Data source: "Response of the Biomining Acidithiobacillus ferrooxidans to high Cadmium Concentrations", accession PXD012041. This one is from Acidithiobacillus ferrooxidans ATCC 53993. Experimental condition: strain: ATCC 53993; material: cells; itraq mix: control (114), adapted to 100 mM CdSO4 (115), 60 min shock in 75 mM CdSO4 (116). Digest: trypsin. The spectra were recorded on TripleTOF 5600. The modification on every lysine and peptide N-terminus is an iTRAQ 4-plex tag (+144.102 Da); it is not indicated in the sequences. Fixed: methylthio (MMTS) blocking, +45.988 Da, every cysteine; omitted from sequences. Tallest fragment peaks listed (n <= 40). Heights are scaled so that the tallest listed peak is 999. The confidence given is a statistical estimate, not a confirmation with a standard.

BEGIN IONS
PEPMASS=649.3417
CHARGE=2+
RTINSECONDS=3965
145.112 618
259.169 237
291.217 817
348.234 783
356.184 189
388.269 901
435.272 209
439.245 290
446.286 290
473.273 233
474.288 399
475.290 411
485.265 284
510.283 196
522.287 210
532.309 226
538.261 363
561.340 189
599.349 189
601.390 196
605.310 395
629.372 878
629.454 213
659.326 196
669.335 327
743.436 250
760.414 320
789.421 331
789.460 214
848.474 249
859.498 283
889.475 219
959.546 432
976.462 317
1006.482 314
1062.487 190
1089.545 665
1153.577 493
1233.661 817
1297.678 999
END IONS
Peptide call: M(+15.99)FVMPGSPK, 80% or MFVM(+15.99)PGSPK, 20%
Precursor neutral mass: 1296.669 Da
Assignments (first sequence): 291.217 [y1]; 388.269 [y2]; 629.372 [y5]; 760.414 [y6]; 859.498 [y7]; 669.335 [b4]; 474.288 [b3-CH4SO]; 510.283 [a3]